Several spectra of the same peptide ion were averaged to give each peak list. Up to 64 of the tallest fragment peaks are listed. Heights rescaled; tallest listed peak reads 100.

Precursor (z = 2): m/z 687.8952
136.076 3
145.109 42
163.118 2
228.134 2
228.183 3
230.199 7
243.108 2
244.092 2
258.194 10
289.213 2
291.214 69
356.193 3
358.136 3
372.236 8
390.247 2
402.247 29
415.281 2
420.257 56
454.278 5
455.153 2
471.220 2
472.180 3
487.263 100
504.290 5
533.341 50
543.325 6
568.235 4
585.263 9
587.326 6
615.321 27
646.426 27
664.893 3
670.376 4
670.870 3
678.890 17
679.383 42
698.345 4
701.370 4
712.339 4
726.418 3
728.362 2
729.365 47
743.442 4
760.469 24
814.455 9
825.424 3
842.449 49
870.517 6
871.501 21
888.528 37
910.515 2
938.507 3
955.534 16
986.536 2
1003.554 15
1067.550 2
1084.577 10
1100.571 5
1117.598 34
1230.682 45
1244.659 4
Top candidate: [iTRAQ4plex]-LNDQNLIEK[iTRAQ4plex]
Assignment confidence: 99%
Mods: an iTRAQ 4-plex tag on the N-terminus and an iTRAQ 4-plex tag on K9; Elemental formula: C54[13C]6H103N15[15N]2O19; Explained intensity: 88%; Backbone bonds with an ion: 8 of 8
Ions assigned: 291.21 -> y1 | 420.26 -> y2 | 533.34 -> y3 | 646.43 -> y4 | 760.47 -> y5 | 888.53 -> y6 | 1003.55 -> y7 | 1117.60 -> y8 | 258.19 -> b1 | 372.24 -> b2 | 487.26 -> b3 | 615.32 -> b4 | 729.37 -> b5 | 842.45 -> b6 | 955.53 -> b7 | 1084.58 -> b8 | 402.25 -> y2-H2O | 743.44 -> y5-NH3 | 870.52 -> y6-H2O | 871.50 -> y6-NH3 | 986.54 -> y7-NH3 | 1100.57 -> y8-NH3 | 712.34 -> b5-NH3 | 825.42 -> b6-NH3 | 938.51 -> b7-NH3 | 1067.55 -> b8-NH3 | 230.20 -> a1 | 587.33 -> a4 | 701.37 -> a5 | 814.46 -> a6 | 678.89 -> p-H2O++ | 679.38 -> p-NH3++ | 228.13 -> internal-NL | 243.11 -> internal-QN | 244.09 -> internal-DQ | 356.19 -> internal-QNL | 358.14 -> internal-NDQ | 471.22 -> internal-DQNL | 472.18 -> internal-NDQN | 145.11 -> tag ion

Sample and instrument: The sample under study is from Plasmodium falciparum. Fragmentation was done with HCD.